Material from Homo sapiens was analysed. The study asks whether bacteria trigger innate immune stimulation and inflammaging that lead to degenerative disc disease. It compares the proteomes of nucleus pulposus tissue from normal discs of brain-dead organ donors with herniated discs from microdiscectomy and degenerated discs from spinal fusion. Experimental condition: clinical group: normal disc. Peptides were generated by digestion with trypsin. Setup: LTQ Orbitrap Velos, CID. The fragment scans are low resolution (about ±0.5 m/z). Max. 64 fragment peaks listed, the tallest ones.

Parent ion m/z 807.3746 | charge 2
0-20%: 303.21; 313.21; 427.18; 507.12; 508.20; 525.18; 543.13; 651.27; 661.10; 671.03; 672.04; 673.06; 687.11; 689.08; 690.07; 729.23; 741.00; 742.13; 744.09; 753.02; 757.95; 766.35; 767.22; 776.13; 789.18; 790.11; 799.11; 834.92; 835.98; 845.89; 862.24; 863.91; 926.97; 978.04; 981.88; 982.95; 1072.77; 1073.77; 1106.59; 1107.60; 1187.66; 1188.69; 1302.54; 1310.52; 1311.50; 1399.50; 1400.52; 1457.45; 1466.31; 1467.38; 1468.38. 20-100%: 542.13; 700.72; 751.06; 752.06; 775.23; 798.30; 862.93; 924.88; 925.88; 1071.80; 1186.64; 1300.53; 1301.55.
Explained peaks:
- y3, 303.21
- b3, 313.21
- b4, 427.18
- y5, 507.12
- y5+i, 508.20
- b5-NH3, 525.18
- b5, 542.13
- b5+i, 543.13
- y11^2, 651.27
- a6, 661.10
- b6-H2O, 671.03
- b6-NH3, 672.04
- b6-NH3+i, 673.06
- b6, 689.08
- b6+i, 690.07
- y12^2, 700.72
- y13^2, 729.23
- y7, 751.06
- y7+i, 752.06
- prec-H2O^2, 798.30
- y13, 1457.45
Peptide: [Carbamidomethyl]-VGVNDFC[Propionamide]PM[Oxidation]GFGVK (0.70); or [Carbamidomethyl]-VGVNDFC[Propionamide]P[Oxidation]MGFGVK (0.10)
Positional isomers that this scan does not fully resolve.